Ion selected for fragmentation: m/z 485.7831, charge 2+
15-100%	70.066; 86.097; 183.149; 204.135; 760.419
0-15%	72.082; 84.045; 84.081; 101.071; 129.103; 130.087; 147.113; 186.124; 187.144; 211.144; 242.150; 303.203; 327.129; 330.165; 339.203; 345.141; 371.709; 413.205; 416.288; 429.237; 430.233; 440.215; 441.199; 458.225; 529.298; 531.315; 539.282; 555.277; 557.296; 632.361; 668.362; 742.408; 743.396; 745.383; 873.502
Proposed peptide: PIQTDLVGK - 99%
PTMs: none | Elemental formula: C43H75N11O14 | Monoisotopic mass: 969.5495 Da | Precursor mass error: +2.2 ppm | Matched intensity: 94% | Bond coverage: 8 of 8 | Measured neutral mass: 969.552 Da
Annotation: immonium P at 70.066 | immonium V at 72.082 | immonium Q-NH3 at 84.045 | immonium K-NH3 at 84.081 | immonium L/I at 86.097 | immonium Q at 101.071 | y1-H2O+ at 129.103 | y1-NH3+ at 130.087 | y1+ at 147.113 | a2+ at 183.149 | y2-H2O+ at 186.124 | y2+ at 204.135 | b2+ at 211.144 | internal-IQ at 242.150 | y3+ at 303.203 | internal-QTD-H2O at 327.129 | internal-TDL at 330.165 | b3+ at 339.203 | internal-QTD at 345.141 | y7-H2O++ at 371.709 | y4+ at 416.288 | internal-TDLV at 429.237 | internal-IQTD at 458.225 | y5+ at 531.315 | b5+ at 555.277 | y6+ at 632.361 | b6+ at 668.362 | y7-H2O+ at 742.408 | y7-NH3+ at 743.396 | y7+ at 760.419 | y8+ at 873.502

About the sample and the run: Peptides were generated by digestion with trypsin. The peptide ions were fragmented by HCD.